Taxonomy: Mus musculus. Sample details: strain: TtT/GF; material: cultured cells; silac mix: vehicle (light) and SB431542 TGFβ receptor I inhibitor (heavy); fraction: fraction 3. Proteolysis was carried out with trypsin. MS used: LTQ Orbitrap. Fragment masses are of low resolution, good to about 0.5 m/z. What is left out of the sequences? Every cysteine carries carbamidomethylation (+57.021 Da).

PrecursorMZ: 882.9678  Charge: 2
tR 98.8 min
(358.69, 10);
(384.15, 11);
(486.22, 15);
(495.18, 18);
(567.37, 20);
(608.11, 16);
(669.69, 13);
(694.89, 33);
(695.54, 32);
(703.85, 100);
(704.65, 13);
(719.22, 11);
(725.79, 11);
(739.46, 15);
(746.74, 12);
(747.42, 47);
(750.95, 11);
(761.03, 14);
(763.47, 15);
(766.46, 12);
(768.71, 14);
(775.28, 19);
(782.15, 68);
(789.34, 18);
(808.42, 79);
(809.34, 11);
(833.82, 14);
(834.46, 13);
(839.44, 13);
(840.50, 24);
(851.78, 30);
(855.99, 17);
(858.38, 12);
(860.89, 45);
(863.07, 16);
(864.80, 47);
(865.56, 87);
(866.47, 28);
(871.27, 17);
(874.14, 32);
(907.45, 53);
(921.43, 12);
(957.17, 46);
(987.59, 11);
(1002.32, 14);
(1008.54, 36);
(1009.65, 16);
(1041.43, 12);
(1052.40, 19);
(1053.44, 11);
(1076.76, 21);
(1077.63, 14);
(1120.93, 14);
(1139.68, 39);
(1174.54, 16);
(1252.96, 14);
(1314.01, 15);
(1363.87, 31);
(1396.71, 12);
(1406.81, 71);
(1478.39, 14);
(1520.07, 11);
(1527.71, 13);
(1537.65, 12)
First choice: EAASPGLMTVLQDTLGR(+6), 0.99
Elemental formula: C68[13C]6H127N21O26S | Theoretical neutral mass: 1763.9183 Da | Precursor mass error: +1.5 ppm | Explained intensity: 43% | Protein match: Advillin (Avil, O88398) | Residues: 213-229 | Precursor neutral mass: 1763.921 Da
Fragment matches:
(358.69, 10) = ?;
(384.15, 11) = ?;
(486.22, 15) = ?;
(495.18, 18) = b6-H2O;
(567.37, 20) = y5;
(608.11, 16) = b7-H2O;
(669.69, 13) = ?;
(694.89, 33) = ?;
(695.54, 32) = y6;
(703.85, 100) = y13^2;
(704.65, 13) = ?;
(719.22, 11) = ?;
(725.79, 11) = ?;
(739.46, 15) = b8-H2O;
(746.74, 12) = ?;
(747.42, 47) = y14^2;
(750.95, 11) = ?;
(761.03, 14) = ?;
(763.47, 15) = ?;
(766.46, 12) = ?;
(768.71, 14) = ?;
(775.28, 19) = ?;
(782.15, 68) = ?;
(789.34, 18) = ?;
(808.42, 79) = y7;
(809.34, 11) = y7 13C;
(833.82, 14) = ?;
(834.46, 13) = ?;
(839.44, 13) = ?;
(840.50, 24) = b9-H2O;
(851.78, 30) = ?;
(855.99, 17) = ?;
(858.38, 12) = b9;
(860.89, 45) = ?;
(863.07, 16) = ?;
(864.80, 47) = ?;
(865.56, 87) = ?;
(866.47, 28) = ?;
(871.27, 17) = ?;
(874.14, 32) = p-H2O^2;
(907.45, 53) = y8;
(921.43, 12) = ?;
(957.17, 46) = ?;
(987.59, 11) = ?;
(1002.32, 14) = ?;
(1008.54, 36) = y9;
(1009.65, 16) = y9 13C;
(1041.43, 12) = ?;
(1052.40, 19) = b11-H2O;
(1053.44, 11) = b11-H2O 13C;
(1076.76, 21) = ?;
(1077.63, 14) = ?;
(1120.93, 14) = ?;
(1139.68, 39) = y10;
(1174.54, 16) = ?;
(1252.96, 14) = ?;
(1314.01, 15) = ?;
(1363.87, 31) = ?;
(1396.71, 12) = b14-H2O;
(1406.81, 71) = y13;
(1478.39, 14) = ?;
(1520.07, 11) = ?;
(1527.71, 13) = b15;
(1537.65, 12) = ?